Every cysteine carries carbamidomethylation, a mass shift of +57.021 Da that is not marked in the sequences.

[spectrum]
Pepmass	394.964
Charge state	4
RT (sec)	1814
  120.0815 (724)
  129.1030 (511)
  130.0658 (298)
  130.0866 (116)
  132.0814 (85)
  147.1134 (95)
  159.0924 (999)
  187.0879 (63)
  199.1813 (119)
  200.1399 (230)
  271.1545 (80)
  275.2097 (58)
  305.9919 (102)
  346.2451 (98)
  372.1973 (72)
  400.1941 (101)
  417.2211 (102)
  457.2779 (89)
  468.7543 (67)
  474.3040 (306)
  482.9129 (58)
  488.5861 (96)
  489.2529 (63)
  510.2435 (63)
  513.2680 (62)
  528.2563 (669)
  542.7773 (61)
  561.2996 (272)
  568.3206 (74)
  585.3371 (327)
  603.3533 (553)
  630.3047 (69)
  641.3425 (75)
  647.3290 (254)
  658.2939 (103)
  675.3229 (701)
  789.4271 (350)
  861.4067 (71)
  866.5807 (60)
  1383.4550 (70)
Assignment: INREQFWEQAKK, 99%
Modified residues: none
Molecular formula: C71H109N21O20
Monoisotopic mass: 1575.8158 Da
Explained intensity: 66%
Backbone bonds with an ion: 8 of 11
Protein: Drebrin (DBN1, Q16643)
Protein's organism: Homo sapiens
Order taken from the database: N2-Q5
Fragment matches: 120.0815 Imm-F, 129.1030 y1-H2O, 130.0866 y1-NH3, 147.1134 y1, 159.0924 Imm-W, 200.1399 a2, 271.1545 internal NR, 275.2097 y2, 346.2451 y3, 400.1941 internal NRE, 457.2779 y4-NH3, 468.7543 y7++, 474.3040 y4, 488.5861 y11+++, 528.2563 internal NREQ, 585.3371 y5-H2O, 603.3533 y5, 641.3425 b5, 789.4271 y6

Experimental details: Organism: Homo sapiens. Protease used: trypsin. Fragmentation was done with HCD.